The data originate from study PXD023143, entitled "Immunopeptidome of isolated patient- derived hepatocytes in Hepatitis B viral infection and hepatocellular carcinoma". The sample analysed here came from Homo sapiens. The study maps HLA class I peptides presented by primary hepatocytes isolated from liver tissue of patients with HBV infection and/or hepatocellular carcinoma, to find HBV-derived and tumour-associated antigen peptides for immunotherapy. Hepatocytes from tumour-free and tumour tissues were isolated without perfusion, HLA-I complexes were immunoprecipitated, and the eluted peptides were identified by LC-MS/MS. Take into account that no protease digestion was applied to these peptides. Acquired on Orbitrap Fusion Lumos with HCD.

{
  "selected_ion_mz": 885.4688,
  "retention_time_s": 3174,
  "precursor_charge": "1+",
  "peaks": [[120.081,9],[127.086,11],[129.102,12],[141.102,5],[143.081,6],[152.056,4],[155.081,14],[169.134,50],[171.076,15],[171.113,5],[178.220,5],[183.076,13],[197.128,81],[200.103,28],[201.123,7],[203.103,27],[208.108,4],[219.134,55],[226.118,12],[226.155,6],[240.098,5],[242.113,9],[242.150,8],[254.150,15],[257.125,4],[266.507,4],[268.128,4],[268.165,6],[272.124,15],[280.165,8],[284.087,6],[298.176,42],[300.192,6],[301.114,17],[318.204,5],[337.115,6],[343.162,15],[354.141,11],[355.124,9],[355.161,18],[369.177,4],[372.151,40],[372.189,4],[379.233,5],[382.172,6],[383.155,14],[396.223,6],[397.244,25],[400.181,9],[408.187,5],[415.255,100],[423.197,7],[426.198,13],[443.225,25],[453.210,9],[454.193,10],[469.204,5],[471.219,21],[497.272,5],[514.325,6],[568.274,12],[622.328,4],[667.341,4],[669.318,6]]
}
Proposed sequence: AQGDVPVTV, probability 99%
Modifications: none | Calculated monoisotopic mass: 884.4603 Da | Precursor mass error: +1.3 ppm | Backbone bonds with an ion: 6 of 8 | Organism: Homo sapiens | Precursor neutral mass: 884.462 Da
Peak assignments: 200.10 b2, 201.12 y2-H2O, 219.13 y2, 257.13 b3, 272.12 int. GDV, 280.17 int. PVT-H2O, 298.18 int. PVT, 300.19 y3-H2O, 301.11 int. QGD, 318.20 y3, 354.14 b4-H2O, 355.12 b4-NH3, 369.18 int. GDVP, 372.15 b4, 397.24 y4-H2O, 400.18 int. QGDV, 415.26 y4, 443.23 a5, 453.21 b5-H2O, 454.19 b5-NH3, 471.22 b5, 514.33 y5, 568.27 b6, 667.34 b7